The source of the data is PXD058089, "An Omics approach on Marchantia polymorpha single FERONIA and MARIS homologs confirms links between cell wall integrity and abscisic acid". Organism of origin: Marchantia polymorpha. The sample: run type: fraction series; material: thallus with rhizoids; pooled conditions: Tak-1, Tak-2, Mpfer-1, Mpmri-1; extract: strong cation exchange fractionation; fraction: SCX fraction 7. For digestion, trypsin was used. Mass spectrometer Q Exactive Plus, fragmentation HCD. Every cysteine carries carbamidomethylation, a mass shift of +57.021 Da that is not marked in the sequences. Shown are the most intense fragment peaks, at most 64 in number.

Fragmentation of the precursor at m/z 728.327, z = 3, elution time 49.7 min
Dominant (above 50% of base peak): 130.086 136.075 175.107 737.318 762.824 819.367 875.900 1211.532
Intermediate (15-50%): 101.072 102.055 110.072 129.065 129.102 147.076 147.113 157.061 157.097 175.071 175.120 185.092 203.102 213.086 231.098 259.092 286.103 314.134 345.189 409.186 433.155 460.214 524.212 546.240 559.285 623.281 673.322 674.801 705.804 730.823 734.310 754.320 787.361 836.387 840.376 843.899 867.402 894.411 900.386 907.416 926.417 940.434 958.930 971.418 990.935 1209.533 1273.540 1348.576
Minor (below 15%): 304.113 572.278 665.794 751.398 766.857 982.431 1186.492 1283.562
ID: SSEELIGGHSSQAYNVDSM(+15.99)R (almost certain, 99%)
PTMs: oxidation on M19 | Calculated mass: 2181.9597 Da | Intensity explained: 57% | Bond coverage: 16 of 19
Identified fragments:
101.072  imm(Q)
102.055  imm(E)
110.072  imm(H)
136.075  imm(Y)
147.076  a(2)
157.061  b(2)-H2O
175.071  b(2)
175.120  y(1)
231.098  int EE-CO
259.092  int EE
286.103  b(3)-H2O
304.113  b(3)
345.189  y(3)-CH4SO
409.186  y(3)
433.155  b(4)
460.214  y(4)-CH4SO
524.212  y(4)
546.240  b(5)
559.285  y(5)-CH4SO
623.281  y(5)
673.322  y(6)-CH4SO
705.804  y(12)++
730.823  y(14)-CH4SO++
734.310  y(13)++
737.318  y(6)
754.320  y(14)-NH3++
762.824  y(14)++
819.367  y(15)++
836.387  y(7)-CH4SO
867.402  y(16)-NH3++
875.900  y(16)++
900.386  y(7)
940.434  y(17)++
971.418  y(8)
1186.492  y(10)
1273.540  y(11)
1283.562  b(13)